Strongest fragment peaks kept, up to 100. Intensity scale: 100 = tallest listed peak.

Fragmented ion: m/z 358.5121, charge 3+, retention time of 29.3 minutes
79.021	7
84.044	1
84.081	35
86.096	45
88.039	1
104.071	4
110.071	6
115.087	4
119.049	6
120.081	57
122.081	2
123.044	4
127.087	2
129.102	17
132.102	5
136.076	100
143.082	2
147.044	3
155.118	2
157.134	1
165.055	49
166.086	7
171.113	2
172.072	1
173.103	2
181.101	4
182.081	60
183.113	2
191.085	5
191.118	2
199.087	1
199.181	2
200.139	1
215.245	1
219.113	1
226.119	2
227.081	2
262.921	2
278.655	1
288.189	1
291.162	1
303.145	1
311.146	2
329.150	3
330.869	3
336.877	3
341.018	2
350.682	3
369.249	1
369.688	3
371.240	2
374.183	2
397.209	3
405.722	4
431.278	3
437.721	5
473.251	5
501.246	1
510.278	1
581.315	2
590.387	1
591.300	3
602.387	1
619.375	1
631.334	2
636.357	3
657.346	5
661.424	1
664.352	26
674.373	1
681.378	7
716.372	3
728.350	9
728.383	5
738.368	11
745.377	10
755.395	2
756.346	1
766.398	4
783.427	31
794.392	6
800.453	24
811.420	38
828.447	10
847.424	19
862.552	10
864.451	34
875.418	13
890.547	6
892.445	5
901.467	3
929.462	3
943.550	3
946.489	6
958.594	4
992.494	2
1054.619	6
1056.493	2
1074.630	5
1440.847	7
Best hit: M[Oxidation]ARKAGNFY (confidence 0.90)
Chemical formula: C47H72N14O13S
Calculated monoisotopic mass: 1072.5124 Da
Error: +1.9 ppm
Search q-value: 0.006
Protein match: Large ribosomal subunit protein uL30 (RPL7, P18124)
Residues: 74-82
Annotation:
84.081	Imm-K-NH3
120.081	Imm-F
136.076	Imm-Y
182.081	y(1)
191.085	a(2)
278.655	b(5)-H2O(2+)
329.150	y(2)
437.721	b(8)-H2O(2+)
631.334	b(6)
681.378	b(7)-CH4SO
728.350	b(7)-NH3
745.377	b(7)
828.447	b(8)-CH4SO
864.451	a(8)
875.418	b(8)-NH3
892.445	b(8)

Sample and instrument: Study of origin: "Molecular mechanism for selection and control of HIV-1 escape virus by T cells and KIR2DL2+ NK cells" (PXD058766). Species listed for the study: Homo sapiens and Human immunodeficiency virus 1. Experimental condition: strain: CD4.221-C*12:02; material: B lymphoblastoid cells; treatment: HIV-1 NL4-3 PolV472A infection; genotype: virus Pol V472A mutant; time: 3 days post infection; extract: HLA class I peptides (W6/32 immunoprecipitation); fraction: odd fraction pool. No protease was used to prepare these peptides. The instrument used was Q Exactive HF.